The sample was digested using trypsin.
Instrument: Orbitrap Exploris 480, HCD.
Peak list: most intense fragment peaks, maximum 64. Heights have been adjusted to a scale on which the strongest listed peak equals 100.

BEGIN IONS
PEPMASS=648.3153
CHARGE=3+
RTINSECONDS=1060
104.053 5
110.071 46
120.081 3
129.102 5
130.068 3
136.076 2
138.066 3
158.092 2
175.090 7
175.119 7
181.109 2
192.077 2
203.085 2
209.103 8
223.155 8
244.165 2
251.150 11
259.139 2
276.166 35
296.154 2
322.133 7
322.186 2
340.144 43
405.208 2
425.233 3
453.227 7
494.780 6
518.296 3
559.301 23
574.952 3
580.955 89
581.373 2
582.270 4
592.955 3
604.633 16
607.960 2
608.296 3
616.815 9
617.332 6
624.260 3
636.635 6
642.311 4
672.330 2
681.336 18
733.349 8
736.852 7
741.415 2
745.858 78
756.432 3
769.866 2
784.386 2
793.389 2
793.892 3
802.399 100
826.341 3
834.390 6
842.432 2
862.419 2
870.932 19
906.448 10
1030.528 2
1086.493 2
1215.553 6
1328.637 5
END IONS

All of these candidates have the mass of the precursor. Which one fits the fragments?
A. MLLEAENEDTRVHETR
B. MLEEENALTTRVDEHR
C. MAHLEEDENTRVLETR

Best fit: C

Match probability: 0.99
Matched peaks:
802.399  y13^2+
580.955  y14^3+
745.858  y12^2+
110.071  imm(H)
340.144  b3
276.166  y2
559.301  y9^2+
870.932  y14^2+
681.336  y11^2+
604.633  y15^3+
251.150  internal-HL
906.448  y15^2+
616.815  y10^2+
209.103  internal-AH
223.155  internal-HL-CO
736.852  y12-H2O^2+
175.090  a2
453.227  b4
175.119  y1
322.133  b3-H2O
834.390  b14^2+
494.780  y8^2+
104.053  imm(M)
642.311  precursor-H2O^3+
582.270  b5
756.432  y6-NH3
826.341  b7
425.233  a4
793.892  y13-NH3^2+
518.296  y4
608.296  y10-NH3^2+
203.085  b2
259.139  y2-NH3
322.186  internal-AHL
769.866  b13^2+
405.208  y3
158.092  y1-NH3
793.389  y13-H2O^2+
672.330  y11-H2O^2+
862.419  y14-NH3^2+
181.109  internal-AH-CO